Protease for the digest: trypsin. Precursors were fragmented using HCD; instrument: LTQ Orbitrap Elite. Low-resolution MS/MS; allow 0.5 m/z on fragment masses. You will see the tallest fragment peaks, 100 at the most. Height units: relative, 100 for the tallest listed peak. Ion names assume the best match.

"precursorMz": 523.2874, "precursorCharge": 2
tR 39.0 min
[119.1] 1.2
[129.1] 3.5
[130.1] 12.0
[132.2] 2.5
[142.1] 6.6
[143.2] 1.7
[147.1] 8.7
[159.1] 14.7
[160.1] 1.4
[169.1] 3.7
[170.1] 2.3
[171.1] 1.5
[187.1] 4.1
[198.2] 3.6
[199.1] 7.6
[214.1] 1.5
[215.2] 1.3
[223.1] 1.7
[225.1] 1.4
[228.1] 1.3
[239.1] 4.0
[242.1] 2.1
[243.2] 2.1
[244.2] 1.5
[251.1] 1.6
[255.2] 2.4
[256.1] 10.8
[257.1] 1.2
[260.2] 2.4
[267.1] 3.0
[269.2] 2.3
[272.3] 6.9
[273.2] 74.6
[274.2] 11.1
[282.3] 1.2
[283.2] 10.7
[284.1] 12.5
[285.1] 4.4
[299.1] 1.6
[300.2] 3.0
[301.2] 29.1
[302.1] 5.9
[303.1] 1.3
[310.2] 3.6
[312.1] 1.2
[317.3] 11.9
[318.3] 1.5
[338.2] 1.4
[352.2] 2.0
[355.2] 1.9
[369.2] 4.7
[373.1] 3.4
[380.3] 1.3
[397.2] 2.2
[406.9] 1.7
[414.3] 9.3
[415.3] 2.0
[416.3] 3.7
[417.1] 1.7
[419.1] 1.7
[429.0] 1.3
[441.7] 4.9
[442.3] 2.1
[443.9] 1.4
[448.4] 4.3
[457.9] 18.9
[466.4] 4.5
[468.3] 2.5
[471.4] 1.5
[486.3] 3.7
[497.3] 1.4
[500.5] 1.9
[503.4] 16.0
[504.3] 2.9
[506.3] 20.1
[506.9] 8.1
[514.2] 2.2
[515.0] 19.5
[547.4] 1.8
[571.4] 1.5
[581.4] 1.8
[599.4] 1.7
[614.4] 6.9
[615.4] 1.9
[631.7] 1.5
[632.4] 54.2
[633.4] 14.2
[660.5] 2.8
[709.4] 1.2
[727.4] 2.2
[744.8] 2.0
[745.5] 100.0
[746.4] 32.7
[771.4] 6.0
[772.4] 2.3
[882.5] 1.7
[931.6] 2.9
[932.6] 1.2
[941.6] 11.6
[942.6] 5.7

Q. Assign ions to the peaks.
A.
- y1 +K, 147.1
- y2 +I, 260.2
- y3 +G, 317.3
- y4 +V, 416.3
- y5 +S, 503.4
- y6 +E, 632.4
- y7 +I, 745.5
- y8 +W, 931.6
- y8++, 466.4
- b2 +NW, 301.2
- b3 +I, 414.3
- y1-H2O, 129.1
- y1-NH3, 130.1
- y2-H2O, 242.1
- y3-NH3, 300.2
- y5-NH3, 486.3
- y6-H2O, 614.4
- y7-H2O, 727.4
- b2-H2O, 283.2
- b2-NH3, 284.1
- b3-NH3, 397.2
- a2, 273.2
- imm W, 159.1
- b3 13C, 415.3
- y5 13C, 504.3
- y6 13C, 633.4
- y7 13C, 746.4
- y8 13C, 932.6

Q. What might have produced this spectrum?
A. NWIESVGIK (99%)

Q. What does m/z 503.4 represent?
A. For m/z 503.4, the assignment is y5: the last 5 residues (SVGIK), charge 1+.

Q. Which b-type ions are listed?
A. b2 and b3.

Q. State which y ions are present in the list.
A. y1, y2, y3, y4, y5, y6, y7 and y8.